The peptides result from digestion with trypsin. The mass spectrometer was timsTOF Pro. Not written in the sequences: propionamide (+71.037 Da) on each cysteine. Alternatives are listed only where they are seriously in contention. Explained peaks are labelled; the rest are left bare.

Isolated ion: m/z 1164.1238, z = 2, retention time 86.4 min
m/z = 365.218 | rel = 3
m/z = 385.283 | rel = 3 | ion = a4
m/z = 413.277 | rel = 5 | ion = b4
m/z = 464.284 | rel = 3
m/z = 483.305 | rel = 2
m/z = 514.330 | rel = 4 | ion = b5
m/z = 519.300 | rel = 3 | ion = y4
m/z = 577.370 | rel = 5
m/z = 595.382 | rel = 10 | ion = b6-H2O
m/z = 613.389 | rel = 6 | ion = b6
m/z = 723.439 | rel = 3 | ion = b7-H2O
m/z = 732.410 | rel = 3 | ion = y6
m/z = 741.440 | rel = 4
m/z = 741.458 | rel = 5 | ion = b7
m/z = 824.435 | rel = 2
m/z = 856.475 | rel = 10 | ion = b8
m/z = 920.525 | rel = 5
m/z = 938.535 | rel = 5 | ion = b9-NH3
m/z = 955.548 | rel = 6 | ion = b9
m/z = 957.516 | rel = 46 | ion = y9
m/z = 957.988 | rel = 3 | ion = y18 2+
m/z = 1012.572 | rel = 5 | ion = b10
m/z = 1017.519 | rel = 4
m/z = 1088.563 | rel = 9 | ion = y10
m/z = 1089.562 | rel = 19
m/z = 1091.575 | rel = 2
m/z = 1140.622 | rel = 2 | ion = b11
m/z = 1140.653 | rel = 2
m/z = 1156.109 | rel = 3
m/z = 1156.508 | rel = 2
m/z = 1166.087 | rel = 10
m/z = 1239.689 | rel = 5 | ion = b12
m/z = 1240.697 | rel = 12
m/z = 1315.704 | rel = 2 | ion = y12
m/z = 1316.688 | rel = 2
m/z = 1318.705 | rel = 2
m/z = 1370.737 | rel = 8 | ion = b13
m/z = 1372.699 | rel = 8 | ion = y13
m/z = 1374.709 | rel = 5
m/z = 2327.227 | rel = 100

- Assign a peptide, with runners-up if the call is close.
  LSVLTVQDVGQVMPGANVCVVK (confidence 0.99)